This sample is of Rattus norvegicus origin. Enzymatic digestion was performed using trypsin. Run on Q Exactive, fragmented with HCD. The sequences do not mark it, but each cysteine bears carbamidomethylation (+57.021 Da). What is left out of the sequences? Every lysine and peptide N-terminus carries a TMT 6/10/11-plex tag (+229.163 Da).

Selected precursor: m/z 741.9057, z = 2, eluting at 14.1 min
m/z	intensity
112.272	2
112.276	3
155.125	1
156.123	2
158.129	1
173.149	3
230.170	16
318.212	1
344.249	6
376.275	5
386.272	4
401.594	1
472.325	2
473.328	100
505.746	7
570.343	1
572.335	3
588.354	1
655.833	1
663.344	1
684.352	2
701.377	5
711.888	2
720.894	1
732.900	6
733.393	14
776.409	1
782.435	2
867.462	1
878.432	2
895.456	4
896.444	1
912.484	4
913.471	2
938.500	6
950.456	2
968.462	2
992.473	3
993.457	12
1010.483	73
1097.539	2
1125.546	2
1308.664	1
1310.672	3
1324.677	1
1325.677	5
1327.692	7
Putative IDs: {"RGEEGHDPK": "confident, 99%"}
Modifications: only the fixed ones
Chemical formula: C57[13C]8H105N17[15N]2O20
Mass error: -1.6 ppm
Backbone bonds with an ion: 6 of 8
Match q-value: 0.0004
Source protein: Heterogeneous nuclear ribonucleoprotein A3 (Hnrnpa3, Q6URK4)
Taxon: Rattus norvegicus
Order not shown by the fragments: G2-E3, G5-H6
Fragment assignments:
tag ion	230.170
y1	376.275
b1	386.272
y2	473.328
b7^2+	505.746
y3-H2O	570.343
b3	572.335
y3	588.354
b4-NH3	684.352
b4	701.377
precursor-H2O^2+	732.900
precursor-NH3^2+	733.393
y5	782.435
a6	867.462
b6-NH3	878.432
b6	895.456
b7-H2O	992.473
b7-NH3	993.457
b7	1010.483
y8	1097.539